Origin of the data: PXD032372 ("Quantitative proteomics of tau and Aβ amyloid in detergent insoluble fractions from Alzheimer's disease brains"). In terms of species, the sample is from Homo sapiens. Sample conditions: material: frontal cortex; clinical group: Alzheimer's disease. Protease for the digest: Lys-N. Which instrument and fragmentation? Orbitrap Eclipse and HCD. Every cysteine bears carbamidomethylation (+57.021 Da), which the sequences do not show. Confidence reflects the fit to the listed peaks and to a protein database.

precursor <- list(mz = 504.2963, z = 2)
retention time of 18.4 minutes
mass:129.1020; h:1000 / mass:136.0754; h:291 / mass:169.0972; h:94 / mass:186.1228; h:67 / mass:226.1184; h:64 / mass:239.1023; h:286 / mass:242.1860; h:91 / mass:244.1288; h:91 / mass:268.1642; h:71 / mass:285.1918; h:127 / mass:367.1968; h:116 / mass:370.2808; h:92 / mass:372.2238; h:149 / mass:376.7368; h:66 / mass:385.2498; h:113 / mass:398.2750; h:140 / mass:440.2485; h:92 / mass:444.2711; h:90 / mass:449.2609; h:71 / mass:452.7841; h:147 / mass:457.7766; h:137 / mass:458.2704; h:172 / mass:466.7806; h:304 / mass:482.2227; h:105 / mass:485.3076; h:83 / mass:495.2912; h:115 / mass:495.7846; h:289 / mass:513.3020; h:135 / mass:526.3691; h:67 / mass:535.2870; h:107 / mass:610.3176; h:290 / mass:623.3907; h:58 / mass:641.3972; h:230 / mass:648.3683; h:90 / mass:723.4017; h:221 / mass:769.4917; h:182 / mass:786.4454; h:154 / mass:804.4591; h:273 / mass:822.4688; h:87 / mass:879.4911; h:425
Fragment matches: y8 (879.49), b8(2+) (466.78), imm Y (136.08), y5 (610.32), p-NH3(2+) (495.78), y2 (239.10), y7-H2O (804.46), b6 (641.40), y6 (723.40), b7 (769.49), b8-NH3(2+) (458.27), int(KDK) (372.22), b4 (398.28), b8-H2O(2+) (457.78), b3 (285.19), y3 (367.20), p-H2O(2+) (495.29), b7(2+) (385.25), int(KDKY) (535.29), y4 (482.22), b2-NH3 (169.10), y8(2+) (440.25), a4 (370.28), int(IK) (242.19), int(KD) (244.13), y7 (822.47), int(IKDK) (485.31), b3-NH3 (268.16), b2 (186.12), b5 (526.37), b7-NH3(2+) (376.74), b6-H2O (623.39)
Proposed sequence: KGVIKDKYG 99%
Modified residues: none
Elemental formula: C46H78N12O13
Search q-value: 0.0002
Taxon: Homo sapiens
Measured neutral mass: 1006.578 Da